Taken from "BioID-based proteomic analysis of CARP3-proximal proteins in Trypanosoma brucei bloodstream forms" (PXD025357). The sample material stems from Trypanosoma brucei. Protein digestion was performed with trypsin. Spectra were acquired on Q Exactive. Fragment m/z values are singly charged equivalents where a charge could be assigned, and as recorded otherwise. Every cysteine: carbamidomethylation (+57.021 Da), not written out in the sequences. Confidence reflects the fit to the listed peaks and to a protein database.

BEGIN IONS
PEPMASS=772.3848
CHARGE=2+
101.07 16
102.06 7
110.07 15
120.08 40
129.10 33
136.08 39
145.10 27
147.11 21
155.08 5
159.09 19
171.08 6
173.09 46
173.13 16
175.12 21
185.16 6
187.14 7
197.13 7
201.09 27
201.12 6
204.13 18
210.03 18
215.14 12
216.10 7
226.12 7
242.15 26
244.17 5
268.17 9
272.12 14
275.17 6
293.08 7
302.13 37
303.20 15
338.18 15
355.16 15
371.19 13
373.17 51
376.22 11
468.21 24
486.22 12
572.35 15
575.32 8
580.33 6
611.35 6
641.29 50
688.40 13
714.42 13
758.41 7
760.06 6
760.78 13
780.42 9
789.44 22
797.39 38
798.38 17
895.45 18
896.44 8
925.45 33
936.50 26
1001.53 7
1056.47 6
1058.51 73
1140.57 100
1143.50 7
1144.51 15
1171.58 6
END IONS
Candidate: TAEAIYDGASYVVGK (confidence 99%)
PTMs: none; Theoretical neutral mass: 1542.7566 Da; Mass error: -1.0 ppm; Bond coverage: 9 of 14; Neutral mass: 1542.755 Da; Residues whose order the peaks leave open: T1-A2, G8-V12
Matched peaks: y1 +K (147.11), y2 +G (204.13), y3 +V (303.20), y8 (780.42), y9 +D (895.45), y10 +Y (1058.51), y11 +I (1171.58), b2 +TA (173.09), b3 +E (302.13), b4 +A (373.17), y1-H2O (129.10), b2-H2O (155.08), b4-H2O (355.16), a2 (145.10), GAS internal (216.10), AEA internal (272.12), imm E (102.06), imm Y (136.08)